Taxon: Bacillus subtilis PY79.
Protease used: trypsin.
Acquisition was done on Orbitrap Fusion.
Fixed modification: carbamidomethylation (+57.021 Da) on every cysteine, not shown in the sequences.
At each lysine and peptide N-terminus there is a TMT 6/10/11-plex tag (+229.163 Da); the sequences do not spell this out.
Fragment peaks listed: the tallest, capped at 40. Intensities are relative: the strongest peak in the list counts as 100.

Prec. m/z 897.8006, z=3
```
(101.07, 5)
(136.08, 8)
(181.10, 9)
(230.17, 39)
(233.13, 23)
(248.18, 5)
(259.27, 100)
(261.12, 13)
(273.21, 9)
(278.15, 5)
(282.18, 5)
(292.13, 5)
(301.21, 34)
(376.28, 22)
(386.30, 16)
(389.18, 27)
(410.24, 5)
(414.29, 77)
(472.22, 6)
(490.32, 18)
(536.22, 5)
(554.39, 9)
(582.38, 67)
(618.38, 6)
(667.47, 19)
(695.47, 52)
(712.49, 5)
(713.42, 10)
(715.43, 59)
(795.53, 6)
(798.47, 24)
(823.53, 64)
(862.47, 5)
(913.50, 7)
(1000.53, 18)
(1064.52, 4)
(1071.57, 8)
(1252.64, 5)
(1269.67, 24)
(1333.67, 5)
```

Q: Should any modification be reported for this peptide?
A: Reportable modification: yes; oxidation on M10 and oxidation on M16.

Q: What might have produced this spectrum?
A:
  AIPAIQPYQM(ox)PTASDM(ox)PQNK (confidence 0.99)

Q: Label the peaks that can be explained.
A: 414.29: b(2) | 582.38: b(4) | 823.53: b(6) | 715.43: y(4) | 695.47: b(5) | 230.17: whole tag | 301.21: b(1) | 389.18: internal QPY | 1269.67: y(10)-CH4SO | 798.47: y(5)-CH4SO | 233.13: internal PY-CO | 376.28: y(1) | 667.47: a(5) | 1000.53: y(7)-CH4SO | 490.32: y(2) | 386.30: a(2) | 261.12: internal PY | 273.21: a(1) | 554.39: a(4) | 1071.57: y(8)-CH4SO | 136.08: immonium Y | 913.50: y(6)-CH4SO | 795.53: a(6) | 618.38: y(3) | 282.18: internal IPA | 101.07: immonium Q | 410.24: internal PAIQ | 1333.67: y(10) | 536.22: internal PYQM(ox) | 292.13: internal YQ | 862.47: y(5) | 1064.52: y(7)

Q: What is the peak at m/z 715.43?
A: The ion y(4) gives the peak at m/z 715.43; it corresponds to the last 4 residues (PQNK), charge 1+.

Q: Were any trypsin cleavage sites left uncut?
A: There are none.

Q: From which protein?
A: Isochorismatase (dhbB, P45743), residues 2 to 21.

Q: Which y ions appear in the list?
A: y1, y2, y3, y4, y5, y7 and y10.